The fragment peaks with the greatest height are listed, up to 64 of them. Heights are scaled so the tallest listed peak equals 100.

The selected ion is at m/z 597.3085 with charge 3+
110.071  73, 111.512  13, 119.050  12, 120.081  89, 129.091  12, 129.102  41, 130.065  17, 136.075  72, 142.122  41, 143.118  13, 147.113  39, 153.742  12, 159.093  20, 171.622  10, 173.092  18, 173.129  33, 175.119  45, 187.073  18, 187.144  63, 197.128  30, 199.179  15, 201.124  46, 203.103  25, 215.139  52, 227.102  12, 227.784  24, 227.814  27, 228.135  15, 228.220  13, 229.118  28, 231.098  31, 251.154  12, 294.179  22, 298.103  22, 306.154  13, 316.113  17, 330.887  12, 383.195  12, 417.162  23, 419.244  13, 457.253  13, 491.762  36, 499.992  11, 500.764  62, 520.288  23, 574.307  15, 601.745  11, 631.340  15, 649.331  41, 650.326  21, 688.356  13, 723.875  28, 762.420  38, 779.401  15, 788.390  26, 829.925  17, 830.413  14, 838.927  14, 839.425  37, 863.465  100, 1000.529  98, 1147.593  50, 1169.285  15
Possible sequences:
1. ITEADLFHTIETLMR (0.99)
Elemental formula: C79H128N20O25S | Calculated monoisotopic mass: 1788.9080 Da | Error: -2.4 ppm | Intensity explained: 65% | Backbone bonds with an ion: 13 of 14 | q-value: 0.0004 | Species: Mus musculus | Neutral mass: 1788.904 Da | Residues whose order the peaks leave open: D5-L6
Matched peaks: 175.119 is y1, 306.154 is y2, 419.244 is y3, 520.288 is y4, 649.331 is y5, 762.420 is y6, 863.465 is y7, 1000.529 is y8, 500.764 is y8^2+, 1147.593 is y9, 574.307 is y9^2+, 688.356 is y11^2+, 723.875 is y12^2+, 788.390 is y13^2+, 838.927 is y14^2+, 215.139 is b2, 491.762 is y8-H2O^2+, 779.401 is y13-H2O^2+, 829.925 is y14-H2O^2+, 830.413 is y14-NH3^2+, 197.128 is b2-H2O, 187.144 is a2, 187.073 is internal AD, 201.124 is internal DL-CO, 203.103 is internal TE-CO, 229.118 is internal DL, 231.098 is internal TE, 298.103 is internal EAD-H2O, 316.113 is internal EAD, 417.162 is internal TEAD, 110.071 is immonium H, 120.081 is immonium F

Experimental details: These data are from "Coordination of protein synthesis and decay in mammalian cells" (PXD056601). This sample is of Mus musculus origin. The protein sample was treated with trypsin for digestion. Fragmentation: HCD; instrument: Orbitrap Exploris 480.